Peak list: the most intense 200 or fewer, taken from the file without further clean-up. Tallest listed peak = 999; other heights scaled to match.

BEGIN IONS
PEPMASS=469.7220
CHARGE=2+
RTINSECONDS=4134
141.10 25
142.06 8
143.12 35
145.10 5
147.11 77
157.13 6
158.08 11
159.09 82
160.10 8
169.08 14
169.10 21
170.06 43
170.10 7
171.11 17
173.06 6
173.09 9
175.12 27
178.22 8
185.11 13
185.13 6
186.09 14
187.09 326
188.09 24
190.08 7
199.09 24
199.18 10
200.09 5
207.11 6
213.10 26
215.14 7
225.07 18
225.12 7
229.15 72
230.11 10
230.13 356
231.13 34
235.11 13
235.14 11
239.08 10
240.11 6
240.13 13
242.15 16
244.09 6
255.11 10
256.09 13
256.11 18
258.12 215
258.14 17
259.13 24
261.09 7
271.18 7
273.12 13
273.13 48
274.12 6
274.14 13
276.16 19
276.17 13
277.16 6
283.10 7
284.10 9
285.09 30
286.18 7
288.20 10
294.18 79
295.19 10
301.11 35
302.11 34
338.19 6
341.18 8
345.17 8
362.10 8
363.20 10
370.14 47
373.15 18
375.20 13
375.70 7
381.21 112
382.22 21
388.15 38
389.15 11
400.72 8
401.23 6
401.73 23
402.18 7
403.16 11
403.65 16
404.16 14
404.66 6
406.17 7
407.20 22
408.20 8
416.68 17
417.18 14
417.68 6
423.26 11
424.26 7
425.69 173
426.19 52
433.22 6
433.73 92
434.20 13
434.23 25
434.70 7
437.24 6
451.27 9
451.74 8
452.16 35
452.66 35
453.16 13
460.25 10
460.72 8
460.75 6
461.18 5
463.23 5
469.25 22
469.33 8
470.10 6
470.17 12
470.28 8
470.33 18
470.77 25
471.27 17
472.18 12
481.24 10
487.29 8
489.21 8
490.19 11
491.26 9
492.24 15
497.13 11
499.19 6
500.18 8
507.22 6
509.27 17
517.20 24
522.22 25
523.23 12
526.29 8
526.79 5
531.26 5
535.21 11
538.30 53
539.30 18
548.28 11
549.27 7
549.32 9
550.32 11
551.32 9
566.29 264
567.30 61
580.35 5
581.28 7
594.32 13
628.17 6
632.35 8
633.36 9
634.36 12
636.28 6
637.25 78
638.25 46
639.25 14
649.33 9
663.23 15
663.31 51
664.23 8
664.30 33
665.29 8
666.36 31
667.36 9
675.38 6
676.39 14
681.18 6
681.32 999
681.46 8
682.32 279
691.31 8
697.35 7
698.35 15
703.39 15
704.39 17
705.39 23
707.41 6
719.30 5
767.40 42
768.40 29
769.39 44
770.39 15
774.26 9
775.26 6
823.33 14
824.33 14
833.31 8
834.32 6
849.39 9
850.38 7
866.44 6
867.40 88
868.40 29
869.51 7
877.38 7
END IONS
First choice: AWDGQSFK
Estimated probability: 99%
Not ruled out: nothing close
Modified residues: none | Calculated monoisotopic mass: 937.4294 Da | Mass error: +0.1 ppm | Bond coverage: 7 of 7 | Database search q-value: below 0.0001 | Observed mass: 937.429 Da | Residues whose order the peaks leave open: none
Ion assignments: 147.11: y1; 159.09: imm(W); 160.10: imm(W) isotope; 173.06: DG internal; 186.09: GQ internal; 207.11: SF-CO internal; 230.13: a2; 231.13: a2 isotope; 235.11: SF internal; 240.11: b2-H2O; 255.11: GQS-H2O internal; 258.12: b2; 259.13: b2 isotope; 273.12: GQS internal; 274.12: WD-CO internal; 276.17: y2-H2O; 294.18: y2; 295.19: y2 isotope; 301.11: DGQ internal; 302.11: WD internal; 363.20: y3-H2O; 373.15: b3; 381.21: y3; 382.22: y3 isotope; 388.15: DGQS internal; 389.15: DGQS internal isotope; 425.69: y7-NH3++; 426.19: y7-NH3++ isotope; 434.20: y7++; 434.70: y7++ isotope; 460.72: precursor-H2O++; 491.26: y4-H2O; 492.24: y4-NH3; 509.27: y4; 548.28: y5-H2O; 566.29: y5; 567.30: y5 isotope; 663.31: y6-H2O; 664.30: y6-NH3; 681.32: y6; 682.32: y6 isotope; 849.39: y7-H2O; 850.38: y7-NH3; 867.40: y7; 868.40: y7 isotope

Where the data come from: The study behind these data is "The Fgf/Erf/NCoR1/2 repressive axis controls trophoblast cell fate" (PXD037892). Derived from Mus musculus. Recorded for this sample: strain: TSGFP trophoblast stem cell line; material: trophoblast stem cells; genotype: Tbl1x-3xFlag overexpression; treatment: PD0325901; dose: 3 µM; extract: anti-FLAG co-immunoprecipitation of nuclear extract, on-bead digest; method: Orbitrap Fusion Lumos. Peptides were generated by digestion with trypsin. Fragmentation type: HCD.